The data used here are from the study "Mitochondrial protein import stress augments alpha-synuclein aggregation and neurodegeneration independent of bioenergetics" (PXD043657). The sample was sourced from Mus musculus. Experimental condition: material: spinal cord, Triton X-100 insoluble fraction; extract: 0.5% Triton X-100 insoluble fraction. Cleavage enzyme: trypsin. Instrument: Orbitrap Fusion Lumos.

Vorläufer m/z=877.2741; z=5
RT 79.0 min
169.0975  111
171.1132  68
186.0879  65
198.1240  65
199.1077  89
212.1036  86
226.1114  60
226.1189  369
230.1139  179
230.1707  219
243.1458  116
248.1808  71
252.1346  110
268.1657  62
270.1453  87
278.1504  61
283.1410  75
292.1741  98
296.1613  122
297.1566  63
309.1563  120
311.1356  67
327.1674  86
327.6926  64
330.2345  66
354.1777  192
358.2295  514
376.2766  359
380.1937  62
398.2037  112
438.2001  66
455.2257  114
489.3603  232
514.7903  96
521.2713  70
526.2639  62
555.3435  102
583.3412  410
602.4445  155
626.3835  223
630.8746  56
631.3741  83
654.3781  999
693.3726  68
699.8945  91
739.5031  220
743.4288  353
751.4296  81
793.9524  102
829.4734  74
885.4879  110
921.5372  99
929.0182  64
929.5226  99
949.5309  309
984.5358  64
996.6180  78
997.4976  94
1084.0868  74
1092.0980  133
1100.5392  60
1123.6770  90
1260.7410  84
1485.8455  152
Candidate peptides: {"(tmt)-QPQAPPTPQQTPATQTQGLPTQAQATPQHQQQHLLK(tmt)": "90%"}
Modified residues: a TMT 6/10/11-plex tag on the N-terminus and a TMT 6/10/11-plex tag on K36; Formula: C185[13C]8H311N55[15N]2O59; Theoretical neutral mass: 4381.3297 Da; Explained intensity: 85%; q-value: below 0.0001; Source protein: AP2-associated protein kinase 1 (Aak1, Q3UHJ0); Position in protein: 435-470; Species: Mus musculus
Fragment annotation: AP internal 169.0975; GL internal 171.1132; QG internal 186.0879; PQ-28 internal 198.1240; PT internal 199.1077; QT-18 internal 212.1036; PQ internal 226.1189; QT internal 230.1139; tag ion 230.1707; TPA-18 internal 252.1346; GLP internal 268.1657; TPA internal 270.1453; PPT-18 internal 278.1504; PPT internal 296.1613; PQA internal 297.1566; TPQ-18 internal 309.1563; TPQ internal 327.1674; a1 330.2345; PQQ internal 354.1777; b1 358.2295; y1 376.2766; QTPA internal 398.2037; TPQQ internal 455.2257; y2 489.3603; PPTPQ internal 521.2713; PTQAQ internal 526.2639; a3 555.3435; b3 583.3412; y3 602.4445; a4 626.3835; y8(2+) 630.8746; y8(2+) isotope 631.3741; b4 654.3781; y4 739.5031; y10(2+) 743.4288; b5 751.4296; y11(2+) 793.9524; y12(2+) 829.4734; a7 921.5372; y14(2+) 929.0182; y14(2+) isotope 929.5226; b7 949.5309; y15-17(2+) 984.5358; y17(2+) 1092.0980; y7 1123.6770; y8 1260.7410; y10 1485.8455